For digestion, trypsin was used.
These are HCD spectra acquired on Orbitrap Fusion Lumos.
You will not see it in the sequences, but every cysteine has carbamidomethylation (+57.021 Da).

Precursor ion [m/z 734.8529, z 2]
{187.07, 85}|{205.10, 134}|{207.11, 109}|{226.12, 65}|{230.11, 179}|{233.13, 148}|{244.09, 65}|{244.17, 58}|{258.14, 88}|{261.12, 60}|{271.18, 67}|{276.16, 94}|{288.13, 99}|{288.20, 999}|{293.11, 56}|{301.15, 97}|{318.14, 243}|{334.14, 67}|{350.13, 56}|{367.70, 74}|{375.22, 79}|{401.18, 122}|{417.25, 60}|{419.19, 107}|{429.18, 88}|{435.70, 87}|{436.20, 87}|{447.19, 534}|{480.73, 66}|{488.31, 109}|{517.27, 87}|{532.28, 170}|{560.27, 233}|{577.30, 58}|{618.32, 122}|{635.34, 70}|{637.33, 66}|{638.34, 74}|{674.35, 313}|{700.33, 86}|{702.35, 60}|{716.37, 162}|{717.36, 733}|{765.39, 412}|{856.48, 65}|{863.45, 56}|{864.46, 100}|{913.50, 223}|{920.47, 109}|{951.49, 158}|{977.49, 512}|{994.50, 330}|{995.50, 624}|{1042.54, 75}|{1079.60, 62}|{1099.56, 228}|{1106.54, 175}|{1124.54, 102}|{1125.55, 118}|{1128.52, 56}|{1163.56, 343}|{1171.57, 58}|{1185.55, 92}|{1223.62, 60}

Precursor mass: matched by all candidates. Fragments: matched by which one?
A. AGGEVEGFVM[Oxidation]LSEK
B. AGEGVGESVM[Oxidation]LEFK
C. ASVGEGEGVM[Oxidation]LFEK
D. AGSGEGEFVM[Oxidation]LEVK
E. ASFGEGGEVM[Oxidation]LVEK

(E)
Per candidate, the matched b and y ions number 2 for A, 0 for B, 2 for C, 3 for D and 9 for E.

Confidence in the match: 99%
Matched peaks:
y9 977.49
y11 1163.56
y11-CH4SO 1099.56
y9-CH4SO 913.50
y10 1106.54
y5-NH3 618.32
y4 488.31
y8 920.47
b3-H2O 288.13
y2 276.16
y2-H2O 258.14
y3 375.22
y10-CH4SO 1042.54
y5 635.34
y8-CH4SO 856.48
y7 863.45